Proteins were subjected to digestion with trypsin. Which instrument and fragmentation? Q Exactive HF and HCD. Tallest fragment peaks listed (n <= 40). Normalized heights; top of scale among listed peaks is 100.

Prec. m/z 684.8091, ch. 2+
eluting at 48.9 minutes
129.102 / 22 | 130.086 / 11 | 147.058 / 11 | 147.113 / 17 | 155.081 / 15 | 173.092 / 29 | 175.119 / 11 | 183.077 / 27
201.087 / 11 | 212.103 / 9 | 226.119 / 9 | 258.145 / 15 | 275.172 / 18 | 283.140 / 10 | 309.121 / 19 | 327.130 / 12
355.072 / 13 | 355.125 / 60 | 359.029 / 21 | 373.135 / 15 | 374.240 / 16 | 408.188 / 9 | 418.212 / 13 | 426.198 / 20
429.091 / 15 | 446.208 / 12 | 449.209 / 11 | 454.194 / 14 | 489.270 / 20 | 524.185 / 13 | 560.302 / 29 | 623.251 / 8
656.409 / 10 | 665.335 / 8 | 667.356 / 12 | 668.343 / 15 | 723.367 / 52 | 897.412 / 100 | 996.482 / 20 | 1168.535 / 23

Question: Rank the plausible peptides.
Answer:
  EAGDVC[+71.0371]YADVQK [90%]

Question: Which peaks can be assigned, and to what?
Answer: 147.11: y1, 275.17: y2, 374.24: y3, 489.27: y4, 560.30: y5, 723.37: y6, 897.41: y7, 449.21: y7^2+, 996.48: y8, 1168.54: y10, 201.09: b2, 373.14: b4, 129.10: y1-H2O, 130.09: y1-NH3, 258.15: y2-NH3, 183.08: b2-H2O, 355.13: b4-H2O, 454.19: b5-H2O, 173.09: a2, 524.19: internal-C[+71.0371]YAD

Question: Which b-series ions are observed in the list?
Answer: b2 and b4.

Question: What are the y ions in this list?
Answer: y1, y2, y3, y4, y5, y6, y7, y8 and y10.